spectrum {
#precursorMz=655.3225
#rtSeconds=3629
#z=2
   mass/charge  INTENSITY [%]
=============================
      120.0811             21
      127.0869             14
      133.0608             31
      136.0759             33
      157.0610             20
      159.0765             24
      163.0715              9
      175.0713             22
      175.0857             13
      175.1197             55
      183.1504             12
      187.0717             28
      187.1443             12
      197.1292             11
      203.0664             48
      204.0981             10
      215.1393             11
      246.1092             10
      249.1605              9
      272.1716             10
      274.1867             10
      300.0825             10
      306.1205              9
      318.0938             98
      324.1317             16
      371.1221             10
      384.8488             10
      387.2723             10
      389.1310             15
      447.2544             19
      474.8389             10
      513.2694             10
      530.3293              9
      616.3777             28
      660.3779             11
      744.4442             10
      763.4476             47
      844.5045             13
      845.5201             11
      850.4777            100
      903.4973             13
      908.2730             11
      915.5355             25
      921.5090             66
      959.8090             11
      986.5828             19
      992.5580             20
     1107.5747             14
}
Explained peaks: y1 +R at 175.1197, y2 +V at 274.1867, y3 +L at 387.2723, y5 +TQ at 616.3777, y6 +F at 763.4476, y7 +S at 850.4777, y8 +A at 921.5090, y9 +A at 992.5580, y10 +D at 1107.5747, b2 +SD at 203.0664, b3 +D at 318.0938, b4 +A at 389.1310, y8-H2O at 903.4973, b3-H2O at 300.0825, b4-H2O at 371.1221, a2 at 175.0713, int. AS at 159.0765, int. DA at 187.0717, imm. F at 120.0811
Best match: SDDAASFTQLVR (very high, 99%)
Mass error: -0.4 ppm | Backbone bonds with an ion: 9 of 11 | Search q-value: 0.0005 | From protein: Proteasome assembly chaperone 1 (PTSG_08640, F2UK93) | Precursor neutral mass: 1308.630 Da | Order not shown by the fragments: S1-D2, T8-Q9

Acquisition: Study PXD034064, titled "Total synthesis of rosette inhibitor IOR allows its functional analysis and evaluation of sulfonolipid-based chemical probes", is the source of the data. Protein cleavage by trypsin.